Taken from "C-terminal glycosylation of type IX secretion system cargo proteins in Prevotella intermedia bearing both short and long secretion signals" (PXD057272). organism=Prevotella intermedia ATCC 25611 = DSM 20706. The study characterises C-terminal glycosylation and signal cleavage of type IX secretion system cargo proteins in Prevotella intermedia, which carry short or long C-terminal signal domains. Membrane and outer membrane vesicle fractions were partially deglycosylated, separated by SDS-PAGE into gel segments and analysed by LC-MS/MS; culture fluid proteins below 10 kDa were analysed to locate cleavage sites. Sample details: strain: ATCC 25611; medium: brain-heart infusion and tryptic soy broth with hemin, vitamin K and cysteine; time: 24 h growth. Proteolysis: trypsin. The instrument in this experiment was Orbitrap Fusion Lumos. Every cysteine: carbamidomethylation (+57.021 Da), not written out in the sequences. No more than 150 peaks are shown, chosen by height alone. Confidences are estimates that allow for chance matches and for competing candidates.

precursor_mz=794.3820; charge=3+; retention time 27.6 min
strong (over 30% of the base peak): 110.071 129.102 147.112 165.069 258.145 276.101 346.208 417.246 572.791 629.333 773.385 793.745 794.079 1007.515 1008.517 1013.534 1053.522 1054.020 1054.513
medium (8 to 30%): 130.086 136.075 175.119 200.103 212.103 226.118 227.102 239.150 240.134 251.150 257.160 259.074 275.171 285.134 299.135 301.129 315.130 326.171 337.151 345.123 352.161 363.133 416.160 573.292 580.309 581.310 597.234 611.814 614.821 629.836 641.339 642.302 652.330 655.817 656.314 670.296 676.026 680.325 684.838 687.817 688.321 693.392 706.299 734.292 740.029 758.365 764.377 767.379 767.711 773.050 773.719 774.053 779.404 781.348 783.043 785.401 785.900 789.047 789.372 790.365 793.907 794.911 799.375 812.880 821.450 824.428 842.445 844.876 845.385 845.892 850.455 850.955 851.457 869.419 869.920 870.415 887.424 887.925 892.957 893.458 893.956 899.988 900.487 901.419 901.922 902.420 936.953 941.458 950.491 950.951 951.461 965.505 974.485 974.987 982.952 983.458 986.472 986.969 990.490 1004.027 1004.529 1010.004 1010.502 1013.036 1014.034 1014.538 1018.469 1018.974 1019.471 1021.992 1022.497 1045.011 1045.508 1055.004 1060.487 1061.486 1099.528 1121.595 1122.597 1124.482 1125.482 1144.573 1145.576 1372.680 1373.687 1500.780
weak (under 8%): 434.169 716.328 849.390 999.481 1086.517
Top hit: M(ox)QSAYHFKDLHGEQLYAAQK
Reliability: 99%
Also possible: nothing close
Mods: oxidation on M1; Monoisotopic mass: 2380.1270 Da; Mass error: -1.2 ppm; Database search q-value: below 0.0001; Neutral mass: 2380.124 Da
Annotation:
| m/z | ion |
|---|---|
| 147.112 | y1+ +K |
| 275.171 | y2+ +Q |
| 346.208 | y3+ +A |
| 417.246 | y4+ +A |
| 580.309 | y5+ +Y |
| 693.392 | y6+ +L |
| 821.450 | y7+ +Q |
| 950.491 | y8+ +E |
| 1007.515 | y9+ +G |
| 1144.573 | y10+ +H |
| 572.791 | y10++ |
| 629.333 | y11++ +L |
| 1372.680 | y12+ +D |
| 1500.780 | y13+ +K |
| 824.428 | y14++ +F |
| 892.957 | y15++ +H |
| 974.485 | y16++ +Y |
| 1010.004 | y17++ +A |
| 1053.522 | y18++ +S |
| 276.101 | b2+ +M(ox)Q |
| 363.133 | b3+ +S |
| 434.169 | b4+ +A |
| 597.234 | b5+ +Y |
| 734.292 | b6+ +H |
| 1124.482 | b9+ +FKD |
| 687.817 | b11++ +LH |
| 716.328 | b12++ +G |
| 844.876 | b14++ +EQ |
| 901.419 | b15++ +L |
| 982.952 | b16++ +Y |
| 1018.469 | b17++ +A |
| 129.102 | y1-H2O+ |
| 130.086 | y1-NH3+ |
| 257.160 | y2-H2O+ |
| 258.145 | y2-NH3+ |
| 990.490 | y9-NH3+ |
| 1045.011 | y18-NH3++ |
| 212.103 | b2-CH4SO+ |
| 259.074 | b2-NH3+ |
| 299.135 | b3-CH4SO+ |
| 345.123 | b3-H2O+ |
| 416.160 | b4-H2O+ |
| 670.296 | b6-CH4SO+ |
| 1060.487 | b9-CH4SO+ |
| 706.299 | a6+ |
| 773.050 | prec-CH4SO+++ |
| 200.103 | AQ internal |
| 251.150 | LH internal |
| 285.134 | HF internal |
| 301.129 | YH internal |
| 315.130 | GEQ internal |
| 110.071 | imm. H |
| 136.075 | imm. Y |
| 573.292 | y10++ isotope |
| 581.310 | y5+ isotope |
| 629.836 | y11++ isotope |
| 688.321 | b11++ isotope |
| 773.385 | prec-CH4SO+++ isotope |
| 773.719 | prec-CH4SO+++ 2nd isotope |
| 774.053 | prec-CH4SO+++ 3rd isotope |
| 845.385 | b14++ isotope |
| 845.892 | b14++ 2nd isotope |
| 893.458 | y15++ isotope |
| 893.956 | y15++ 2nd isotope |
| 901.922 | b15++ isotope |
| 902.420 | b15++ 2nd isotope |
| 974.987 | y16++ isotope |
| 983.458 | b16++ isotope |
| 1008.517 | y9+ isotope |
| 1010.502 | y17++ isotope |
| 1018.974 | b17++ isotope |
| 1019.471 | b17++ 2nd isotope |
| 1045.508 | y18-NH3++ isotope |
| 1054.020 | y18++ isotope |
| 1054.513 | y18++ 2nd isotope |
| 1061.486 | b9-CH4SO+ isotope |
| 1125.482 | b9+ isotope |
| 1145.576 | y10+ isotope |
| 1373.687 | y12+ isotope |